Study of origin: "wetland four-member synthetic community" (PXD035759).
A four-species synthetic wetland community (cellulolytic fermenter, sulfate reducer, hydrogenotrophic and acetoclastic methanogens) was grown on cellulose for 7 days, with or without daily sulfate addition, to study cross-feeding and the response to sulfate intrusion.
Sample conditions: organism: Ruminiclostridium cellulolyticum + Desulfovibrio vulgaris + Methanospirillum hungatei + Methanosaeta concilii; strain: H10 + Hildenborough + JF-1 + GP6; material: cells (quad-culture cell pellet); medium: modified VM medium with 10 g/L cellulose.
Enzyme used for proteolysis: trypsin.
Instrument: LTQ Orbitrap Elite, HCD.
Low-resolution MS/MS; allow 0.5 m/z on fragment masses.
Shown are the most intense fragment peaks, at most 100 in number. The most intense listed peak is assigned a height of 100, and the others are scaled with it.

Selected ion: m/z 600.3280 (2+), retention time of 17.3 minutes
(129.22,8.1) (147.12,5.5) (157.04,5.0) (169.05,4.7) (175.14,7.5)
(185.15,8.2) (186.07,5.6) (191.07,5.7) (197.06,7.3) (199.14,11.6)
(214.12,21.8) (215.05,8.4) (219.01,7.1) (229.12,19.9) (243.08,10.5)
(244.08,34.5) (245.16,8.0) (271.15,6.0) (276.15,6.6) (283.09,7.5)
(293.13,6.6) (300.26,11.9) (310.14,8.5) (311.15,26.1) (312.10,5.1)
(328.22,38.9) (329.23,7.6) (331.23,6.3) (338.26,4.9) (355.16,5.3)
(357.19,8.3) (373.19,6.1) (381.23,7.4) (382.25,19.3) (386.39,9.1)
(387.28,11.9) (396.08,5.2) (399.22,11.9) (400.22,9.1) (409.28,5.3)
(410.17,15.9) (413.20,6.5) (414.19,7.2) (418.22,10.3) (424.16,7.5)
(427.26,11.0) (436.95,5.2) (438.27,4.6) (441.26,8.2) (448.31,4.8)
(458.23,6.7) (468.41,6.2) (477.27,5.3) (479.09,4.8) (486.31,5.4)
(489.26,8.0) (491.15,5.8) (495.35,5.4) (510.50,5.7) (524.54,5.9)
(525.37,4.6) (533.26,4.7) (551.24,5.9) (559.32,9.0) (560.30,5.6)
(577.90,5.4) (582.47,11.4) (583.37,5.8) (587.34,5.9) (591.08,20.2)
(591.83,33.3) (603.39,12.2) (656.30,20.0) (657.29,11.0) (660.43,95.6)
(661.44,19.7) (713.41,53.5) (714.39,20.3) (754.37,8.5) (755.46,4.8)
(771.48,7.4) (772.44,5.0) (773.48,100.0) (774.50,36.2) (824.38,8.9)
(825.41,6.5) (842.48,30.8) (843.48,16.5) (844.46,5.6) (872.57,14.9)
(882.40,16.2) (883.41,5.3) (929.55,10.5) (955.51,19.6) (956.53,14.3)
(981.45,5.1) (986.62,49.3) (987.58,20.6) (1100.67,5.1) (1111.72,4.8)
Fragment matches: [(175.14, "y1"), (331.23, "y3"), (418.22, "y4"), (489.26, "y5"), (603.39, "y6"), (660.43, "y7"), (773.48, "y8"), (387.28, "y8^2"), (872.57, "y9"), (929.55, "y10"), (986.62, "y11"), (1100.67, "y12"), (214.12, "b2"), (271.15, "b3"), (328.22, "b4"), (427.26, "b5"), (197.06, "b2-17"), (310.14, "b4-18"), (311.15, "b4-17"), (409.28, "b5-18"), (410.17, "b5-17"), (300.26, "a4"), (399.22, "a5"), (661.44, "y7 13C"), (774.50, "y8 13C"), (987.58, "y11 13C")]
Rank 1: VNGGVIGNASGVR
Conf.: 0.99
Runners-up: -
Modified residues: none | Formula: C49H86N18O17 | Precursor mass error: -0.3 ppm | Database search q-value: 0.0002 | Protein match: 4-hydroxy-3-methylbut-2-enyl diphosphate reductase (ispH, B8I2T6) | Residues: 400-412 | Residues the ladder does not order: G11-V12